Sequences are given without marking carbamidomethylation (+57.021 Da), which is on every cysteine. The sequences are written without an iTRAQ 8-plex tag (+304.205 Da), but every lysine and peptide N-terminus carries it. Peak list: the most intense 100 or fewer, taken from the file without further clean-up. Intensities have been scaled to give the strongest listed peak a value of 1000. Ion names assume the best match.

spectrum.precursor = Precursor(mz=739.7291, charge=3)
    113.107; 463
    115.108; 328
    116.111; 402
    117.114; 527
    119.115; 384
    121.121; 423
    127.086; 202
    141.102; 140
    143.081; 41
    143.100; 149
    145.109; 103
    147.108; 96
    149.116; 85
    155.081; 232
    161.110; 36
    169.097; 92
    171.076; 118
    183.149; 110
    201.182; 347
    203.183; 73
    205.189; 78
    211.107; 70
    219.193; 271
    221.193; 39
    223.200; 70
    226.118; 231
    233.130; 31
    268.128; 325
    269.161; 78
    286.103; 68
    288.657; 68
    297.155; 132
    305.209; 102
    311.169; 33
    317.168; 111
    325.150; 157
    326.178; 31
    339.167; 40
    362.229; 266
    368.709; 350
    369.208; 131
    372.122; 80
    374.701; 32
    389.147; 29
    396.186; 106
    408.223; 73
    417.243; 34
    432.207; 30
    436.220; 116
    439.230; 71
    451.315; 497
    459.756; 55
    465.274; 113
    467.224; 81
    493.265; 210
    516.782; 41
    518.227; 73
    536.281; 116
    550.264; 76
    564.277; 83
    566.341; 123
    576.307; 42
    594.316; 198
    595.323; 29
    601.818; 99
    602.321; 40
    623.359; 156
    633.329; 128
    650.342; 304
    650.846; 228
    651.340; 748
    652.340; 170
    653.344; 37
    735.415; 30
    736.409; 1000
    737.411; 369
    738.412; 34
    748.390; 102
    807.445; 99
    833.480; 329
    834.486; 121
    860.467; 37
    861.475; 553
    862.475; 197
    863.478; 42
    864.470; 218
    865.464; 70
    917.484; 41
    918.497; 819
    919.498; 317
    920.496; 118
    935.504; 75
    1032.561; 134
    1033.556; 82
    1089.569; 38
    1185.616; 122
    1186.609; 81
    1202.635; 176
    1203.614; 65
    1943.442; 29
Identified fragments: 451.32 [y(1)+], 566.34 [y(2)+], 623.36 [y(3)+], 736.41 [y(4)+], 368.71 [y(4)++], 807.45 [y(5)+], 864.47 [y(6)+], 935.50 [y(7)+], 1032.56 [y(8)+], 516.78 [y(8)++], 1089.57 [y(9)+], 1202.64 [y(10)+], 601.82 [y(10)++], 650.34 [y(11)++], 362.23 [b(1)+], 594.32 [b(3)+], 651.34 [b(4)+], 748.39 [b(5)+], 861.48 [b(6)+], 918.50 [b(7)+], 1185.62 [b(10)+], 917.48 [y(7)-H2O+], 536.28 [y(9)-H2O++], 576.31 [b(3)-H2O+], 633.33 [b(4)-H2O+], 465.27 [a(2)+], 833.48 [a(6)+], 127.09 [int. GP-CO], 141.10 [int. PA-CO], 143.08 [int. P[Oxidation]G-CO], 155.08 [int. GP], 169.10 [int. PA], 171.08 [int. P[Oxidation]G], 211.11 [int. PP[Oxidation]], 226.12 [int. GPA], 268.13 [int. GPP[Oxidation]], 286.10 [int. P[Oxidation]GD], 297.16 [int. PAGA], 325.15 [int. GPP[Oxidation]G], 339.17 [int. P[Oxidation]GPA], 369.21 [int. TGPI], 396.19 [int. P[Oxidation]GPAG], 436.22 [int. PP[Oxidation]GPA], 467.22 [int. P[Oxidation]GPAGA], 305.21 [whole tag], 113.11 [reporter ion], 115.11 [reporter ion], 116.11 [reporter ion], 117.11 [reporter ion], 119.12 [reporter ion], 121.12 [reporter ion], 595.32 [b(3)+ isotope], 602.32 [y(10)++ isotope], 650.85 [y(11)++ isotope], 652.34 [b(4)+ isotope], 653.34 [b(4)+ 2nd isotope], 737.41 [y(4)+ isotope], 738.41 [y(4)+ 2nd isotope], 834.49 [a(6)+ isotope], 862.48 [b(6)+ isotope], 863.48 [b(6)+ 2nd isotope], 919.50 [b(7)+ isotope], 920.50 [b(7)+ 2nd isotope], 1033.56 [y(8)+ isotope], 1186.61 [b(10)+ isotope]
Leading candidate: GMTGPIGPP[Oxidation]GPAGAP[Oxidation]GDK
P(correct): 90%
Modifications: oxidation on P9 and oxidation on P15
Molecular formula: C82[13C]14H157N25[15N]2O30S
Intensity explained: 83%
Cleavages seen: 16 of 17
Organism: Ctenopharyngodon idella
Order not shown by the fragments: M2-T3

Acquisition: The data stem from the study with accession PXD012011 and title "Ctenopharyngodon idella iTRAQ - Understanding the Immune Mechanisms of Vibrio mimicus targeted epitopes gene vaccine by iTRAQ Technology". Sample source (organism): Ctenopharyngodon idella. The peptides result from digestion with trypsin. Instrument for these spectra: Q Exactive.